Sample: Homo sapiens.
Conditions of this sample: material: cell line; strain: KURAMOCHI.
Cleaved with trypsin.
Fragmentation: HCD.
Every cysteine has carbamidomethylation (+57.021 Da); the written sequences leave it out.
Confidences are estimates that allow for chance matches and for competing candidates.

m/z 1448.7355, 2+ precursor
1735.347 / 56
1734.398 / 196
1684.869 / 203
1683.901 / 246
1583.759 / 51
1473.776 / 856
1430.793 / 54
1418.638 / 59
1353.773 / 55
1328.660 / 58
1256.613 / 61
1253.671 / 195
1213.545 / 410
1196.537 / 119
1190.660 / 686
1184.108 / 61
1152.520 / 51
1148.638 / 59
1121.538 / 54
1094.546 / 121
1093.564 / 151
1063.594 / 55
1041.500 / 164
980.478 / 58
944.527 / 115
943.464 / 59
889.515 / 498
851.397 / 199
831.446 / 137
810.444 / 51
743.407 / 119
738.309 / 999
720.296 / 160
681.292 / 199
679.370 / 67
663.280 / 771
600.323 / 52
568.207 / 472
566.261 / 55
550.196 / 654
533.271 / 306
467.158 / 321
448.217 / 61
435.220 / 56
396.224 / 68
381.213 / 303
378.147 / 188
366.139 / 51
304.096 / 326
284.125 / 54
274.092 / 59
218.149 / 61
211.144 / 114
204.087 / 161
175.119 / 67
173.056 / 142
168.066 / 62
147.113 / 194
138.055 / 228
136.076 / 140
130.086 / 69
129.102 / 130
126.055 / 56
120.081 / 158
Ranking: {"[+43.0058]-EMYTLGITNFPIPGEPGFPLNAIYAK": "99%"}
Modifications: carbamylation on the N-terminus | Chemical formula: C136H202N30O38S | Calculated monoisotopic mass: 2895.4517 Da | Precursor mass error: +1.6 ppm | Share of listed intensity explained: 70% | Bond coverage: 15 of 25 | Organism: Homo sapiens | Order taken from the database: T8-F10, P11-I12, P13-E15, P16-F18, P19-L20, N21-I23
Peaks accounted for: 120.081 [imm(F)], 129.102 [y1-H2O], 130.086 [y1-NH3], 136.076 [imm(Y)], 147.113 [y1], 173.056 [b1], 211.144 [internal-PI], 218.149 [y2], 284.125 [internal-PGE], 304.096 [b2], 381.213 [y3], 396.224 [internal-PLNA], 435.220 [internal-YTLG], 467.158 [b3], 550.196 [b4-H2O], 568.207 [b4], 663.280 [b5-H2O], 679.370 [y6], 681.292 [b5], 720.296 [b6-H2O], 738.309 [b6], 851.397 [b7], 889.515 [y8], 1190.660 [y11], 1196.537 [b10-NH3], 1213.545 [b10], 1473.776 [y14], 1683.901 [y16]